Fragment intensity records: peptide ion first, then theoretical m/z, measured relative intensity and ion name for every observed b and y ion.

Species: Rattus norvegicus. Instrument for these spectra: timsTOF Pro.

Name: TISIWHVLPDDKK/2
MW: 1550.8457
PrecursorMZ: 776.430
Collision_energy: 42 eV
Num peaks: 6
215.1390 876 b2
602.3144 999 y5
814.4669 599 y7
837.4617 384 b7
950.5458 323 b8
951.5258 553 y8

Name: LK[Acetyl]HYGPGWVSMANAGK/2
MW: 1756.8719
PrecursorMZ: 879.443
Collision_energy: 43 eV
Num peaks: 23
275.1714 237 y3
284.1969 171 b2
389.2143 198 y4
421.2558 999 b3
460.2514 144 y5
584.3191 408 b4
591.2919 358 y6
641.3406 342 b5
678.3239 303 y7
738.3933 35 b6
777.3923 249 y8
795.4148 222 b7
963.4717 187 y9
981.4941 163 b8
1020.4931 148 y10
1080.5625 179 b9
1117.5459 404 y11
1167.5946 39 b10
1174.5674 781 y12
1337.6307 276 y13
1369.6721 35 b12
1474.6896 124 y14
1483.7151 260 b13

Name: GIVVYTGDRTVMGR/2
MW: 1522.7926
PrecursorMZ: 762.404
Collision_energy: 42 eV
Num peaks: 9
369.2496 439 b4
462.2493 603 y4
532.3130 379 b5
563.2970 172 y5
719.3981 999 y6
891.4465 258 y8
1155.5575 190 y10
1292.6667 77 b12
1349.6882 310 b13

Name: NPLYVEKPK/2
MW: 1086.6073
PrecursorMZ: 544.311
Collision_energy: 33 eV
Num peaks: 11
244.1656 469 y2
325.1870 734 b3
372.2605 697 y3
488.2504 234 b4
501.3031 475 y4
587.3188 314 b5
600.3715 999 y5
763.4349 278 y6
844.4564 302 b7
876.5189 370 y7
973.5717 407 y8

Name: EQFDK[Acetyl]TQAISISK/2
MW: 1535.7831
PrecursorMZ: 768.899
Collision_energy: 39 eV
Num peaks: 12
258.1085 385 b2
434.2609 999 y4
547.3450 403 y5
618.3821 379 y6
690.3093 337 b5
746.4407 217 y7
791.3570 277 b6
847.4883 66 y8
990.4527 313 b8
1017.5939 277 y9
1132.6208 66 y10
1279.6892 253 y11

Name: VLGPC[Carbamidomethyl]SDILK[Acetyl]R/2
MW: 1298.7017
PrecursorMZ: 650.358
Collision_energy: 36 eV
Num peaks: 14
213.1598 554 b2
270.1812 358 b3
345.2245 668 y2
458.3085 527 y3
527.2646 527 b5
571.3926 521 y4
686.4196 662 y5
729.3236 304 b7
773.4516 999 y6
842.4077 147 b8
933.4822 733 y7
1030.5350 168 y8
1087.5564 652 y9
1200.6405 206 y10

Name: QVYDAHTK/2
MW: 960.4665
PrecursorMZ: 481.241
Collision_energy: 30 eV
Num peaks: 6
248.1605 586 y2
385.2194 999 y3
456.2565 643 y4
571.2834 634 y5
734.3468 586 y6
833.4152 394 y7

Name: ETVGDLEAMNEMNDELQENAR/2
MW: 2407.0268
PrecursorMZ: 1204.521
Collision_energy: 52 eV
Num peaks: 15
360.1990 458 y3
489.2416 999 y4
615.2985 616 b6
617.3002 224 y5
730.3842 644 y6
744.3410 700 b7
815.3781 887 b8
859.4268 532 y7
946.4186 570 b9
1060.4615 467 b10
1088.4967 233 y9
1219.5372 355 y10
1348.5797 327 y11
1462.6227 514 y12
1664.7003 411 y14

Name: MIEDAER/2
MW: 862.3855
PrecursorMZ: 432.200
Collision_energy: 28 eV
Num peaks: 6
304.1616 349 y2
375.1987 215 y3
490.2256 330 y4
560.2385 176 b5
619.2682 999 y5
732.3522 365 y6

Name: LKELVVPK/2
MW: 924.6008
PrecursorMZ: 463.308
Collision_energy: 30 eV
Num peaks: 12
242.1863 673 b2
244.1656 730 y2
343.2340 333 y3
371.2289 999 b3
442.3024 758 y4
484.3130 369 b4
555.3865 312 y5
583.3813 361 b5
682.4498 135 b6
684.4291 786 y6
779.5026 439 b7
812.5240 439 y7